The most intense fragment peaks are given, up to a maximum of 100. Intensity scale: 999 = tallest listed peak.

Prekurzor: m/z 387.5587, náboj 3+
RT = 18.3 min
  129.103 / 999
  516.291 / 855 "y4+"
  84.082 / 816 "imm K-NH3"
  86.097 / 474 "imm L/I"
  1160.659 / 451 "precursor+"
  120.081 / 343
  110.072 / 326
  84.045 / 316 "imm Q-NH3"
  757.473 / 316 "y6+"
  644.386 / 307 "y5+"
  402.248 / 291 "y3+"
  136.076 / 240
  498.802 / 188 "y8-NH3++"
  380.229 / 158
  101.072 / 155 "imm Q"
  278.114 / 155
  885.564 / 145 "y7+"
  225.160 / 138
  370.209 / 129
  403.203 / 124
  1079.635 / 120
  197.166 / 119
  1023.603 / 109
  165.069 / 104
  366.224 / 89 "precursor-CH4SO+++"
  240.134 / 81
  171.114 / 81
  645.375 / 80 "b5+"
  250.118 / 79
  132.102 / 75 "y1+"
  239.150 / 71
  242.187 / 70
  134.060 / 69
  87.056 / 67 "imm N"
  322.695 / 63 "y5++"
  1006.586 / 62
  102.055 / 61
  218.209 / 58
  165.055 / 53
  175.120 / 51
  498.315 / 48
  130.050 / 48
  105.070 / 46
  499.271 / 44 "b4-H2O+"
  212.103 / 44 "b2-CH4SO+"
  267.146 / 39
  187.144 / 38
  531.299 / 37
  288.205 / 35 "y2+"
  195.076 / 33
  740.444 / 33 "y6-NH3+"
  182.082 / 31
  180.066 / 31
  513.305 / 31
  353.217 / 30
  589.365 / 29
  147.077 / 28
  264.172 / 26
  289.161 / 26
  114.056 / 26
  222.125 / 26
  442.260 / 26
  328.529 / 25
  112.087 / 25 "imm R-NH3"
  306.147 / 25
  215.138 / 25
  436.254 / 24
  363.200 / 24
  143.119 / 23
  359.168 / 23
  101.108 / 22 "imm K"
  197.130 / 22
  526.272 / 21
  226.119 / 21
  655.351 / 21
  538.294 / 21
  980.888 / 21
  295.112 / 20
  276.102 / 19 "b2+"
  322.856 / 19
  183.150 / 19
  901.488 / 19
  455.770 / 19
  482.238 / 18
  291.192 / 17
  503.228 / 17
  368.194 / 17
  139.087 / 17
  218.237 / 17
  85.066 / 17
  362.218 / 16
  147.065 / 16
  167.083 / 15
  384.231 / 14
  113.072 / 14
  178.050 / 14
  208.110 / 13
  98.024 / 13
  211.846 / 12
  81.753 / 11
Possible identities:
1. M(+15.99)QKLKNNRL, 0.99
Mods: oxidation on M1
Formula: C48H89N17O14S
Mass error: +4.0 ppm
Residues whose order the peaks leave open: M1-Q2

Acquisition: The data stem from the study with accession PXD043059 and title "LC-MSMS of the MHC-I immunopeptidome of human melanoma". This sample is of Homo sapiens origin. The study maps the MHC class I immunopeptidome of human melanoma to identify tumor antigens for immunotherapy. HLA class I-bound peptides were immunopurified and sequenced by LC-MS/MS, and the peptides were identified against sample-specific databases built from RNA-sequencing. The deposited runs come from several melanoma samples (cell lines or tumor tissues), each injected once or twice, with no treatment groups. The sample: extract: MHC class I immunoprecipitated peptides. Note that the peptides were measured with no protease digestion. Instrument | orbitrap.